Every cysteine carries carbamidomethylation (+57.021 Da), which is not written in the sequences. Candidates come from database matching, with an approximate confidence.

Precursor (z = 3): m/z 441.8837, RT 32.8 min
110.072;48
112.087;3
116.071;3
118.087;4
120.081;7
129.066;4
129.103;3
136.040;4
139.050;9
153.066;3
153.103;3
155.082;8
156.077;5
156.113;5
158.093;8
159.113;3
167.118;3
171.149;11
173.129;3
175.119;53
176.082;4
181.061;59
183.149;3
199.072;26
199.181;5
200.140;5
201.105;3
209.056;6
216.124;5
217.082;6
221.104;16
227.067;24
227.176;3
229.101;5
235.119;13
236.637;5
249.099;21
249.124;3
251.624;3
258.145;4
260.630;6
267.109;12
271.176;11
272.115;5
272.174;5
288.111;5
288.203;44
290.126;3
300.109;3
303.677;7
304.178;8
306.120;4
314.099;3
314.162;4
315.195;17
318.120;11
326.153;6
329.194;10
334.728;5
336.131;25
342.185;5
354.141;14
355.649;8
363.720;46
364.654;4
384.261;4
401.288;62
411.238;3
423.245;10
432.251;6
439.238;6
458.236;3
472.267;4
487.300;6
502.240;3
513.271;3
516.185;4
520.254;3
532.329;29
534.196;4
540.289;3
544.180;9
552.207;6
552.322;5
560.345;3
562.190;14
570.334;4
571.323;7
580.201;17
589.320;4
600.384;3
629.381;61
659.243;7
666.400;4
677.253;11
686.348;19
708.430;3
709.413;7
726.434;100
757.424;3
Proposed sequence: EDSEHPPMILR
Chance of being right: 99%
Elemental formula: C56H90N16O19S
Calculated monoisotopic mass: 1322.6289 Da
Precursor error: +0.3 ppm
Share of listed intensity explained: 61%
Backbone bonds with an ion: 8 of 10
Protein match: WD repeat domain phosphoinositide-interacting protein 2 (WIPI2, Q9Y4P8)
Protein positions: 442-452
Measured neutral mass: 1322.629 Da
Residues whose order the peaks leave open: E1-D2, S3-E4
Annotation:
- y1, 175.12
- y2, 288.20
- y3, 401.29
- y4, 532.33
- y5, 629.38
- y5²⁺, 315.20
- y6, 726.43
- y6²⁺, 363.72
- y7²⁺, 432.25
- y9²⁺, 540.29
- y1-NH3, 158.09
- y2-NH3, 271.18
- y3-NH3, 384.26
- y6-NH3, 709.41
- b2-H2O, 227.07
- b3-H2O, 314.10
- b5-H2O, 580.20
- b6-H2O, 677.25
- a2, 217.08
- IL-CO internal, 199.18
- PM-CO internal, 201.11
- IL internal, 227.18
- PM internal, 229.10
- HP internal, 235.12
- EH-H2O internal, 249.10
- EH internal, 267.11
- PPM internal, 326.15
- SEH-H2O internal, 336.13
- PMI internal, 342.19
- SEH internal, 354.14
- PPMI internal, 439.24
- PPMIL internal, 552.32
- H immonium, 110.07
- R-NH3 immonium, 112.09

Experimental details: Sample origin: Homo sapiens. The method of fragmentation was HCD.